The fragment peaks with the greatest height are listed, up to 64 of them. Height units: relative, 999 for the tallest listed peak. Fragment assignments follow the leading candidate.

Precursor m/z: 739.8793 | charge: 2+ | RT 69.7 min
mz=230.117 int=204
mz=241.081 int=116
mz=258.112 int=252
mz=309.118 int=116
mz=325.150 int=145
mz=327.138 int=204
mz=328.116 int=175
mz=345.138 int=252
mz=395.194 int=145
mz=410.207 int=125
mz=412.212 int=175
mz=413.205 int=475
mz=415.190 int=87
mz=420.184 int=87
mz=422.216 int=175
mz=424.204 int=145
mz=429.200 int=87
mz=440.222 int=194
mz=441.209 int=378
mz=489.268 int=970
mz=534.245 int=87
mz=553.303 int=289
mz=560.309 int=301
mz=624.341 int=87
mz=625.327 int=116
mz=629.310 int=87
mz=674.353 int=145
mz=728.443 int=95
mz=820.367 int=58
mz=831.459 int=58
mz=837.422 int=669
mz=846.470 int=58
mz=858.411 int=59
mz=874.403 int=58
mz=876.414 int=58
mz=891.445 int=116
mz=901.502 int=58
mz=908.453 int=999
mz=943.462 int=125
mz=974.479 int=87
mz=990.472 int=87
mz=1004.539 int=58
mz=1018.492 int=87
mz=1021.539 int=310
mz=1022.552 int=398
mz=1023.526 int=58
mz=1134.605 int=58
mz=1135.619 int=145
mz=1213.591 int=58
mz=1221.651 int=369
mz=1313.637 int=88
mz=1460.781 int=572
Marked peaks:
489.268 → y5
560.309 → y6 +A
674.353 → y7 +N
837.422 → y8 +Y
908.453 → y9 +A
1021.539 → y10 +I
1134.605 → y11 +I
1221.651 → y12 +S
258.112 → b2 +QE
345.138 → b3 +S
410.207 → y8-H2O^2
241.081 → b2-NH3
327.138 → b3-H2O
328.116 → b3-NH3
440.222 → b4-H2O
441.209 → b4-NH3
553.303 → b5-H2O
624.341 → b6-H2O
625.327 → b6-NH3
1213.591 → b12-H2O
230.117 → a2
Ranked matches:
- QESIIAYNAPGSTK, high, 99%
PTMs: none | Molecular formula: C64H103N17O23 | Calculated mass: 1477.7413 Da | Cleavages seen: 8 of 13 | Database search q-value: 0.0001

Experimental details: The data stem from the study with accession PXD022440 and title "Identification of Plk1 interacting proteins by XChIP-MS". In terms of species, the sample is from Xenopus laevis. The proteins were cleaved with trypsin. Note that the instrument was TripleTOF 4600.